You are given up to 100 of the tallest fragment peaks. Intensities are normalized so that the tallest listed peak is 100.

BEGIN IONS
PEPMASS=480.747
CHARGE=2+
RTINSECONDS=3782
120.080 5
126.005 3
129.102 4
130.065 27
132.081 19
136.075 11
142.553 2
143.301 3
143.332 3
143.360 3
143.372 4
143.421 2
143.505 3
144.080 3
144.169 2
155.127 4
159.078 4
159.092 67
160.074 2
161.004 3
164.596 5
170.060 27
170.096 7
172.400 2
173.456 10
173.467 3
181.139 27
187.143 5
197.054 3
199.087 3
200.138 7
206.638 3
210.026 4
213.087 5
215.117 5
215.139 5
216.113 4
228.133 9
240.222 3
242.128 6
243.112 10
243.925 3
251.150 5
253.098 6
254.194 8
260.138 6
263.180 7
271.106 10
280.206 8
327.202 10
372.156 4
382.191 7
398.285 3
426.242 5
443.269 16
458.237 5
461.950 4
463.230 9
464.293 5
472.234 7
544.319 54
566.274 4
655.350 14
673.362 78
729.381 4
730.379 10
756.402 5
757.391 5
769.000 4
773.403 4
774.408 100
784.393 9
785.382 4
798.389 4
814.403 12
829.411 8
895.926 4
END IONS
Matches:
1. WTETYVR[+6.0201], 0.99
Molecular formula: C38[13C]6H63N11O13
Calculated monoisotopic mass: 959.4808 Da
Protein: Eukaryotic translation initiation factor 3 subunit B (EIF3B, P55884)
Observed mass: 959.479 Da
Order taken from the database: none
Fragment ions: 774.408 = y6, 673.362 = y5, 159.092 = imm W, 544.319 = y4, 181.139 = y1, 443.269 = y3, 655.350 = y5-H2O, 136.075 = imm Y, 280.206 = y2, 263.180 = y2-NH3, 472.234 = precursor-NH3++, 260.138 = a2, 756.402 = y6-H2O, 426.242 = y3-NH3

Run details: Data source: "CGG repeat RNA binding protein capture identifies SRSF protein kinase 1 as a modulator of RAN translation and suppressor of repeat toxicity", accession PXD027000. This one is from Homo sapiens. Experimental condition: strain: HEK293T; material: cells; extract: FLAG pull-down of PP7-tagged RNA. The digestion used trypsin. Mass spectrometer Orbitrap Fusion, fragmentation HCD.